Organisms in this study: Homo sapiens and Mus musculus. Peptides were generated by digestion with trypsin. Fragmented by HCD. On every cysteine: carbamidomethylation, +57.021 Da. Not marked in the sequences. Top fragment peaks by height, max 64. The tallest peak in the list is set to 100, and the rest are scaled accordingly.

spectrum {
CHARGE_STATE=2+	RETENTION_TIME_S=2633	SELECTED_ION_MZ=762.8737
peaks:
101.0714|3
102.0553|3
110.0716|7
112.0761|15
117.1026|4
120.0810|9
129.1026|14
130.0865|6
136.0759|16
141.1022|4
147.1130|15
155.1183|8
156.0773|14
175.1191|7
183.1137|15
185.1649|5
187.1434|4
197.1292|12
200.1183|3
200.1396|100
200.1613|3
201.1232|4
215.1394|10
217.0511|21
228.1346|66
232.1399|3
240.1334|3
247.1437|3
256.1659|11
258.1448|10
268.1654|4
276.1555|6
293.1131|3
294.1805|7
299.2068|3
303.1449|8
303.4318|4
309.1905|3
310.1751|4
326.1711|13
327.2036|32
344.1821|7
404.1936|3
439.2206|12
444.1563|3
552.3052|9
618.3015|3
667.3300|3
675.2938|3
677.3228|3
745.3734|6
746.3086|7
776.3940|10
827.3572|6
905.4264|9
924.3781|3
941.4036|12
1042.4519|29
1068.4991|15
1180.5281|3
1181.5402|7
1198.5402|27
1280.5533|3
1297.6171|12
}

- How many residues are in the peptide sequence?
  Length: 12 residues.

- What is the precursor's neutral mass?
  Applying (m/z − 1.00728) × 2 yields 1523.733 Da.

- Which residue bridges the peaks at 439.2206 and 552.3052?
  Subtraction gives 113.0846, which matches the residue mass of leucine or isoleucine (L/I) (113.0841).

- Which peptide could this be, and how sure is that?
  NLVK[Formyl]TNCDLYEK [90%]

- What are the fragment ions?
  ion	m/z
y1	147.1130
y2	276.1555
y3	439.2206
y4	552.3052
y5	667.3300
y6	827.3572
y7	941.4036
y8	1042.4519
y9	1198.5402
y10	1297.6171
b2	228.1346
b3	327.2036
y1-H2O	129.1026
y1-NH3	130.0865
y2-H2O	258.1448
y7-NH3	924.3781
y9-H2O	1180.5281
b3-H2O	309.1905
b3-NH3	310.1751
a2	200.1396
a3	299.2068
internal-VK[Formyl]	256.1659
internal-YE	293.1131
immonium E	102.0553
immonium Y	136.0759

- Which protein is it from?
  Albumin (Alb, P07724, Mus musculus), residues 410 to 421.